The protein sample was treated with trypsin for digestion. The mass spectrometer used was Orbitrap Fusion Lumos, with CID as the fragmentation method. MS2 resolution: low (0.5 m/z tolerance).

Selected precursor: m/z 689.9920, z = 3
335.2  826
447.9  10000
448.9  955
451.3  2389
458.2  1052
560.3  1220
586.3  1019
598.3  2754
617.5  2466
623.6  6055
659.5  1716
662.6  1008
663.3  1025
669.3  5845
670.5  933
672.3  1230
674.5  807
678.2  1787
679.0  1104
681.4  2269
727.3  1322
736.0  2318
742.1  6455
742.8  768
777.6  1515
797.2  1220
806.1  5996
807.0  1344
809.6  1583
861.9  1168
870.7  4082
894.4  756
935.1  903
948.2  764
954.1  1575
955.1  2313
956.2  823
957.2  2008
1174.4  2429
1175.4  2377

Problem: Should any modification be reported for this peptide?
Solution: Yes; methylthio (MMTS) blocking on C12, oxidation on M16 and a TMTpro tag on K17.

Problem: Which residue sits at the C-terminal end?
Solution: K (lysine).

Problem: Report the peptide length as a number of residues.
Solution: The peptide is 17 residues long.

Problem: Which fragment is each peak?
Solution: y(1) +K(tmtpro) 451.3; y(2) +M(ox) 598.3; y(3) +A 669.3; y(5) +PQ 894.4; y(5)++ 447.9; y(9)++ 663.3; y(11)++ +TG 742.1; y(12)++ +A 777.6; y(13)++ +G 806.1; y(14)++ +E 870.7; y(15)+++ +Q 623.6; b(4) 458.2; b(6) +GA 586.3; b(12) 1174.4; b(15)++ +PQA 736.0; b(16)++ +M(ox) 809.6; y(3) 13C 670.5

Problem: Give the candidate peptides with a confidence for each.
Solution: SLQEGATGGHSC(mmts)PQAM(ox)K(tmtpro) - near certain, 99%

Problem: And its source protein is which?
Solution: ALK tyrosine kinase receptor (ALK, Q9UM73), residues 895 to 911.

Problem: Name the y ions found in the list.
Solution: y1, y2, y3, y5, y9, y11, y12, y13, y14 and y15.

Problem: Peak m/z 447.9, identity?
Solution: Ion: y(5)++. m/z: 447.9. Corresponds to the last 5 residues (PQAMK), charge 2+.

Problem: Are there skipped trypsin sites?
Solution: None present.